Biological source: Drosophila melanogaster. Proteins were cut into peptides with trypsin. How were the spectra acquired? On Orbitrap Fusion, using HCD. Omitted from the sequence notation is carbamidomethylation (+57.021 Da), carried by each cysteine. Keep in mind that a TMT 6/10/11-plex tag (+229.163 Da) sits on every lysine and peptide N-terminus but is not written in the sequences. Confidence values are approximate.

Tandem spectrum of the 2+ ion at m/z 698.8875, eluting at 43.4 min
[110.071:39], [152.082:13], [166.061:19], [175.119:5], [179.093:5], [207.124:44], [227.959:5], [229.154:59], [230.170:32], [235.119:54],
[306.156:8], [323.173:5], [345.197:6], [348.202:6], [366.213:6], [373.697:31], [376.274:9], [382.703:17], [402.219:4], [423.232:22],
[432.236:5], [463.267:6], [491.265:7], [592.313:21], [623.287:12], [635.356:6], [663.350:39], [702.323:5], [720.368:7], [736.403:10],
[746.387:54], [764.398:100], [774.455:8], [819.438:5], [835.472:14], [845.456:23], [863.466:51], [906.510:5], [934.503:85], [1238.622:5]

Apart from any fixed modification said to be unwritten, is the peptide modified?
Nope.

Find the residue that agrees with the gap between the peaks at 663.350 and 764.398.
Gap 101.048: threonine (T), residue mass 101.048.

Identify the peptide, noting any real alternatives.
SSSTATVAPHPL
Confidence: 0.99

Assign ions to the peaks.
229.15 [y2], 366.21 [y3], 463.27 [y4], 906.51 [y9], 491.27 [b3], 592.31 [b4], 663.35 [b5], 764.40 [b6], 863.47 [b7], 934.50 [b8], 348.20 [y3-H2O], 746.39 [b6-H2O], 845.46 [b7-H2O], 635.36 [a5], 736.40 [a6], 835.47 [a7], 207.12 [internal PH-CO], 235.12 [internal PH], 306.16 [internal APH], 110.07 [Imm-H], 230.17 [intact tag]

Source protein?
BRWD3 (BRWD3, Q9VC96), residues 1908 to 1919.

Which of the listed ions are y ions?
y2, y3, y4 and y9.

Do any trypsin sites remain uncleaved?
None were missed.

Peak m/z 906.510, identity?
The ion y9 accounts for m/z 906.510: the last 9 residues (TATVAPHPL), charge 1+.